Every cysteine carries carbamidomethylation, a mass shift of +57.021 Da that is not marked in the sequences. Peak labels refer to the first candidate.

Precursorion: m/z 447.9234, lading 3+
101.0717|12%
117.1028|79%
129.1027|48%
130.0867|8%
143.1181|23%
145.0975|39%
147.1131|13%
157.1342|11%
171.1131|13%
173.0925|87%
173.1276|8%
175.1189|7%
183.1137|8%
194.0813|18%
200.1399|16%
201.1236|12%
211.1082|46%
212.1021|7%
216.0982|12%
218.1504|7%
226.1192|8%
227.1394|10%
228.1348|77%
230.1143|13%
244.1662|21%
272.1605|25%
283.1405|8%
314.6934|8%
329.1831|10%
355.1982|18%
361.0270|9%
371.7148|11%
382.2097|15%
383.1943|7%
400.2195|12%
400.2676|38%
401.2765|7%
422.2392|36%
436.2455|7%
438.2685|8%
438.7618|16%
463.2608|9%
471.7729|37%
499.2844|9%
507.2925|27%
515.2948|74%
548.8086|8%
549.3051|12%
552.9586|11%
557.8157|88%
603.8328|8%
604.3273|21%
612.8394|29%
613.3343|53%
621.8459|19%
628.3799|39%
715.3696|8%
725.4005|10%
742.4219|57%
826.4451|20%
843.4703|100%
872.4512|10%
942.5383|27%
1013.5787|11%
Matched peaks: 101.0717 -> Q immonium | 129.1027 -> y1-H2O+ | 130.0867 -> y1-NH3+ | 143.1181 -> AV-CO internal | 145.0975 -> TA-CO internal | 147.1131 -> y1+ | 171.1131 -> AV internal | 173.0925 -> TA internal | 173.1276 -> VT-CO internal | 183.1137 -> VT-H2O internal | 200.1399 -> a2+ | 201.1236 -> VT internal | 211.1082 -> b2-NH3+ | 212.1021 -> QT-H2O internal | 216.0982 -> TN internal | 227.1394 -> y2-NH3+ | 228.1348 -> b2+ | 230.1143 -> QT internal | 244.1662 -> y2+ | 272.1605 -> TAV internal | 314.6934 -> y5++ | 329.1831 -> b3+ | 371.7148 -> y6++ | 382.2097 -> b4-H2O+ | 383.1943 -> b4-NH3+ | 400.2195 -> b4+ | 400.2676 -> y3+ | 422.2392 -> y7++ | 463.2608 -> y8-NH3++ | 471.7729 -> y8++ | 499.2844 -> b5+ | 507.2925 -> y9++ | 515.2948 -> y4+ | 548.8086 -> y10-H2O++ | 549.3051 -> y10-NH3++ | 557.8157 -> y10++ | 612.8394 -> y11-H2O++ | 613.3343 -> y11-NH3++ | 621.8459 -> y11++ | 628.3799 -> y5+ | 725.4005 -> y6-NH3+ | 742.4219 -> y6+ | 826.4451 -> y7-NH3+ | 843.4703 -> y7+ | 942.5383 -> y8+ | 1013.5787 -> y9+
Top hit: VQTAVTNIDRPK
Estimated confidence: firm, 99%
PTMs: none
Monoisotopic mass: 1340.7412 Da
Bonds covered: 11 of 11
Species: Homo sapiens
Precursor neutral mass: 1340.748 Da

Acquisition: The sample was prepared from Homo sapiens. Sample details: strain: HUVEC; material: endothelial cell lysate immunoprecipitate; treatment: VEGF; time: 30 min; extract: control IP (mouse IgG); method: nanoLC-MS/MS Q Exactive, label-free DDA. Fragmentation = HCD.